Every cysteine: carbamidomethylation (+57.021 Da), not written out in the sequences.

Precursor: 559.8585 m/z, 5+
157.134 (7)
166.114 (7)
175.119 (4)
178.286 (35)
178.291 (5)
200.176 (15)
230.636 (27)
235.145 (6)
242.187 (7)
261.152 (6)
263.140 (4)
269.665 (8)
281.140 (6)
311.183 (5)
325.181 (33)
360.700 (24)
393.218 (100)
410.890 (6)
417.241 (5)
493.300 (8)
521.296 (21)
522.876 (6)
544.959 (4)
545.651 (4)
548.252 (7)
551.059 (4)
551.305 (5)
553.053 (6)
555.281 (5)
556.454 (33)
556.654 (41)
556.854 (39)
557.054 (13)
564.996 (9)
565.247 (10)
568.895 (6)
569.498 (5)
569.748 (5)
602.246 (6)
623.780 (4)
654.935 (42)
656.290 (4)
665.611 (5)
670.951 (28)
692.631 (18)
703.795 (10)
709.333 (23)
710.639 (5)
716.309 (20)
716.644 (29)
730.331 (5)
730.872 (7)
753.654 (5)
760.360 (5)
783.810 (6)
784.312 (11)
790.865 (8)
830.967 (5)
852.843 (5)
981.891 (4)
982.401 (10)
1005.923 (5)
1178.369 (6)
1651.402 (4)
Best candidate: RLNHQAISATHCCECGDPIDERR 99%
Mass error: +4.1 ppm; Matched intensity: 69%; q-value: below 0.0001; Stretches of unproven order: R1-H4, S8-A9, T10-H11, E14-D17, P18-D20
Interpreted peaks:
175.119	y1
166.114	y2^2
230.636	y3^2
393.218	y6^2
623.780	y10^2
703.795	y11^2
783.810	y12^2
522.876	y12^3
602.246	y14^3
981.891	y16^2
654.935	y16^3
692.631	y17^3
716.309	y18^3
521.296	b4
261.152	b4^2
325.181	b5^2
360.700	b6^2
417.241	b7^2
1005.923	b17^2
670.951	b17^3
493.300	a4
556.454	p-17^5
556.654	p-17^5 13C
556.854	p-17^5 13C2
557.054	p-17^5 13C3
716.644	y18^3 13C
784.312	y12^2 13C
982.401	y16^2 13C

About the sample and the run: The sample was obtained from Escherichia coli. Sample conditions: fraction: peptide SEC fraction 10. The proteins were cleaved with trypsin. Precursors were fragmented using HCD; instrument: Orbitrap Fusion Lumos.